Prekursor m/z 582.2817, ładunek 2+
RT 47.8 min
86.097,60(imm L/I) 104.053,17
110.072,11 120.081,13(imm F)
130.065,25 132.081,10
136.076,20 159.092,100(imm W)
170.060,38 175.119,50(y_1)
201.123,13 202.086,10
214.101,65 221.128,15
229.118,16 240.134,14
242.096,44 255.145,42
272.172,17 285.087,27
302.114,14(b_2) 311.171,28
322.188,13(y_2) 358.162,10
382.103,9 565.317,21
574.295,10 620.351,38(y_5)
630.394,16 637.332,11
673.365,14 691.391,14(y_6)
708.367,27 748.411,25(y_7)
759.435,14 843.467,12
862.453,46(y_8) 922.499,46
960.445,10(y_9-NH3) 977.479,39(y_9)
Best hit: WDNGAGQIFR
Assignment confidence: very high
Modifications: none; Calculated mass: 1162.5520 Da; Explained intensity: 41%; Bonds covered: 7 of 9; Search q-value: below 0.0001; Protein: Membrane protein insertase YidC (yidC, A1B0E4); Taxon: Paracoccus denitrificans; Observed mass: 1162.549 Da

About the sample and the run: Organism of origin: Paracoccus denitrificans SD1. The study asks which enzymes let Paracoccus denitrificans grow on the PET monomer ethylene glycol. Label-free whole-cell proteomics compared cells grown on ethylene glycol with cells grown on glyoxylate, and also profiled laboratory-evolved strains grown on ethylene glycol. Conditions of this sample: material: cells. Proteins were proteolysed with trypsin. Which instrument and fragmentation? Orbitrap Exploris 480 and HCD.